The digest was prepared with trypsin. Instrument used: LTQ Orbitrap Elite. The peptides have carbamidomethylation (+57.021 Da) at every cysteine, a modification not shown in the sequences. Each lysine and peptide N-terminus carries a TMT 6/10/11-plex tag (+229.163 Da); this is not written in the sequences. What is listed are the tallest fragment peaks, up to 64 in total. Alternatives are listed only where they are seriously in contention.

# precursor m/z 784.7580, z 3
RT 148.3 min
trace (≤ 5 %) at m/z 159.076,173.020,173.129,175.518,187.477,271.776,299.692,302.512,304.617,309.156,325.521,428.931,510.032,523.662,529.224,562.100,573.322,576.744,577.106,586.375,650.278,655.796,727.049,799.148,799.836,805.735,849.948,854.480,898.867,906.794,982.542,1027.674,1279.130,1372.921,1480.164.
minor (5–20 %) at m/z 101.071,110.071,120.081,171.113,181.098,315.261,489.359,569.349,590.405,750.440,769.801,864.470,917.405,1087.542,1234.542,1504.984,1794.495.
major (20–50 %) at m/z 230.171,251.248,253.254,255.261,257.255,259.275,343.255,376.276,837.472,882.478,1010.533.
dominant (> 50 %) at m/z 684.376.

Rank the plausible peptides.
  LPEDPTQVTGTFSCTLK (confidence 99%)

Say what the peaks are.
b4 684.376; b1 343.255; tag ion 230.171; y5 837.472; b7 1010.533; b6 882.478; y1 376.276; immonium F 120.081; b3 569.349; y3 590.405; y2 489.359; b6-H2O 864.470; immonium Q 101.071; y4 750.440; a1 315.261; a7 982.542; a6 854.480; int(TG) 159.076

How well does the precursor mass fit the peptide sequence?
Calculated m/z: 784.7556; error: +3.1 ppm.

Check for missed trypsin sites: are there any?
Missed sites: 0.

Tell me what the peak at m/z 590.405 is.
Peak at m/z 590.405, assigned y3: the last 3 residues (TLK), charge 1+.

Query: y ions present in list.
y1, y2, y3, y4 and y5.